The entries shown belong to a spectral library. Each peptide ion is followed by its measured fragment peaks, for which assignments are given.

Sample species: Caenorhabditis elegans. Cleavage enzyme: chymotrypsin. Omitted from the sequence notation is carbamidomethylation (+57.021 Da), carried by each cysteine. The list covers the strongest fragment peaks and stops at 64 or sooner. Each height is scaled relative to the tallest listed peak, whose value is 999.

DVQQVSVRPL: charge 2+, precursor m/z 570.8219
110.071(40)
120.081(39)
129.066(37)
129.102(90)
136.075(104)
146.093(66)
165.055(59)
169.097(51)
182.081(118)
183.113(53)
187.108(999) a(2)
188.071(91)
201.124(381)
205.097(46)
215.103(324) b(2)
228.135(59) internal-VQ
229.155(386) y(2)
232.130(77)
233.165(69)
239.114(138)
239.151(64)
251.103(34)
257.125(259) internal-QQ
293.114(65)
294.146(40)
297.109(37)
311.172(46)
325.151(37) b(3)-H2O
326.183(39)
339.167(83)
343.162(259) b(3)
343.209(186) internal-SVR
356.193(44) internal-VQQ
360.188(81)
368.230(73) y(3)-NH3
385.256(280) y(3)
390.741(41) y(7)-H2O(2+)
408.188(57)
426.200(31)
442.278(91) internal-VSVR
454.194(49) b(4)-NH3
458.273(58)
471.221(153) b(4)
484.325(223) y(4)
557.341(31)
670.426(978) y(6)
681.368(44)
729.355(39)
730.356(90)
780.474(59) y(7)-H2O
781.458(151) y(7)-NH3
798.484(867) y(7)
837.386(215)
840.391(48)
843.442(35)
891.506(164)
892.491(55)
908.533(552) y(8)-H2O
909.516(222) y(8)-NH3
910.427(34)
911.430(154)
912.491(62) b(8)
926.542(330) y(8)
958.466(67)
Confidence: high

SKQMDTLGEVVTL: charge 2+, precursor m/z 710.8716
129.102(219)
132.102(149) y(1)
136.076(37)
155.118(40)
169.134(62)
171.149(51)
173.129(153) internal-VT-CO
183.113(37) internal-VT-H2O
183.150(63)
187.072(112) internal-GE
187.144(255)
197.129(58)
201.124(327) internal-VT
215.140(215) y(2)-H2O
217.082(38) internal-DT
233.150(999) y(2)
240.135(40)
260.107(55) internal-QM
263.140(112)
282.181(44) internal-VVT-H2O
286.140(107) internal-GEV
300.155(79) internal-LGE
300.193(61) internal-VVT
312.155(42)
314.209(63) y(3)-H2O
326.184(38) b(3)-H2O
332.220(55) y(3)
344.194(145) b(3)
348.121(40) internal-MDT
375.133(44) internal-QMD
399.262(89)
441.144(45)
459.156(64)
475.233(88) b(4)
495.731(42) b(9)(2+)
516.231(58)
554.230(51)
572.243(68)
590.262(139) b(5)
599.343(40) y(6)-H2O
615.302(43)
647.277(46)
673.299(53) b(6)-H2O
691.309(111) b(6)
727.344(46)
745.359(46)
775.332(66)
786.382(70) b(7)-H2O
804.395(204) b(7)
843.404(45) b(8)-H2O
859.419(49)
861.413(159) b(8)
874.398(50)
903.451(37)
954.432(52)
962.462(72) a(9)
972.447(158) b(9)-H2O
990.458(744) b(9)
1061.530(84) a(10)
1071.517(131) b(10)-H2O
1089.525(615) b(10)
1160.601(41) a(11)
1170.589(37) b(11)-H2O
1188.591(144) b(11)
Confidence: high

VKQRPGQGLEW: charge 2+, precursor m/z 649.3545
129.102(476)
130.065(48)
155.081(327)
159.092(132) W immonium
171.113(42)
182.081(83)
188.071(441)
202.082(43)
205.097(237) y(1)
215.139(35)
226.155(198)
227.103(66)
228.171(74) b(2)
243.134(37)
254.150(781)
256.129(38)
262.119(51)
270.124(95)
272.161(40)
279.134(285)
281.150(149)
283.140(37) internal-PGQ
300.156(116) internal-GLE
316.129(352) y(2)-H2O
338.171(56)
355.198(35)
356.229(50) b(3)
389.219(39) b(7)-NH3(2+)
419.256(45)
433.253(47)
435.224(999)
450.272(56)
453.246(39) internal-PGQGL
460.240(136)
512.331(167) b(4)
533.311(39)
582.290(48) internal-PGQGLE
588.334(80)
687.404(51)
694.244(35)
709.407(35)
737.403(48)
766.467(35) a(7)
786.375(74) y(7)
794.460(109) b(7)
823.287(59)
823.490(43) a(8)
838.452(42)
848.475(45)
849.420(50)
851.483(150) b(8)
865.496(54)
866.447(125)
936.572(609) a(9)
942.476(136) y(8)
964.566(367) b(9)
994.542(174)
1052.525(80) y(9)-H2O
1065.614(198) a(10)
1070.533(331) y(9)
1083.601(37)
1093.608(403) b(10)
1198.632(149) y(10)
1280.685(39)
Confidence: high

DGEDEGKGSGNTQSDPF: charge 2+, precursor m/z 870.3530
145.061(12) a(2)
166.086(19) y(1)
173.055(38) b(2)
185.092(41) internal-DP-CO
186.124(29) internal-GK
213.087(39) internal-DP
216.098(11) internal-NT
217.134(20)
230.114(28) internal-TQ
245.077(41) internal-ED
253.166(14)
263.139(999) y(2)
274.104(12) a(3)
279.134(15)
284.088(29) b(3)-H2O
297.156(13)
301.118(13)
302.098(70) b(3)
313.115(17) internal-QSD-H2O
331.125(20) internal-QSD
343.129(19)
360.155(13) y(3)-H2O
373.136(17)
378.167(54) y(3)
399.115(27) b(4)-H2O
417.126(56) b(4)
432.173(17) internal-TQSD
501.242(13)
528.158(23) b(5)-H2O
546.169(35) b(5)
574.233(17) b(12)(2+)
584.280(11)
585.180(19) b(6)-H2O
602.291(14)
603.191(22) b(6)
707.393(36)
713.269(14) b(7)-H2O
730.349(23)
731.284(25) b(7)
747.292(16)
770.297(34) b(8)-H2O
788.307(48) b(8)
857.331(19) b(9)-H2O
858.360(11)
875.340(36) b(9)
897.370(12)
914.394(17)
932.405(64)
1028.394(20) b(11)-H2O
1043.438(22)
1046.404(59) b(11)
1061.450(38)
1129.442(40) b(12)-H2O
1147.452(27) b(12)
1164.480(13)
1176.480(29)
1194.538(17) y(12)
1257.502(14) b(13)-H2O
1275.510(20) b(13)
1344.532(21) b(14)-H2O
1362.544(32) b(14)
1442.534(15)
1459.558(51) b(15)-H2O
1477.568(149) b(15)
Confidence: high

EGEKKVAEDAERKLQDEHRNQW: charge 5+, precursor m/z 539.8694
159.092(863) W immonium
173.092(194) internal-AE-CO
187.072(143) b(2)
188.071(732)
201.087(157) internal-AE
205.098(227) y(1)
240.135(334)
265.086(285)
333.160(136) y(2)
443.226(163)
583.294(144)
586.275(145) y(4)-NH3
625.368(717)
635.353(461)
653.364(565) b(6)-H2O
672.323(243)
696.406(238)
706.371(123)
723.335(162) y(5)-NH3
724.401(173) b(7)-H2O
740.362(665) y(5)
743.360(288)
794.399(286)
814.398(236)
834.368(214)
841.453(164)
850.420(200)
851.393(297) y(6)-H2O
851.420(709)
869.404(524) y(6)
929.424(311)
956.480(185)
968.469(324) b(9)-H2O
984.430(191) y(7)
1060.538(294)
1078.552(131)
1078.662(697)
1085.526(131)
1156.557(188)
1377.705(122)
1638.803(207) y(12)
1692.824(368) y(13)-NH3
1709.852(635) y(13)
1721.836(181)
1791.893(283)
1807.854(212) y(14)-NH3
1824.881(714) y(14)
1918.893(163)
1935.915(208) y(15)-H2O
1953.921(649) y(15)
2007.937(469) y(16)-NH3
2024.960(999) y(16)
2124.025(197) y(17)
2214.151(657)
2362.198(189) y(19)-H2O
2410.176(565)
2445.231(523)
2473.227(418) b(21)-H2O
2491.242(379) b(21)
2566.282(162) y(21)
2615.287(126)
2632.305(205)
2660.297(477)
2677.325(821)
Confidence: high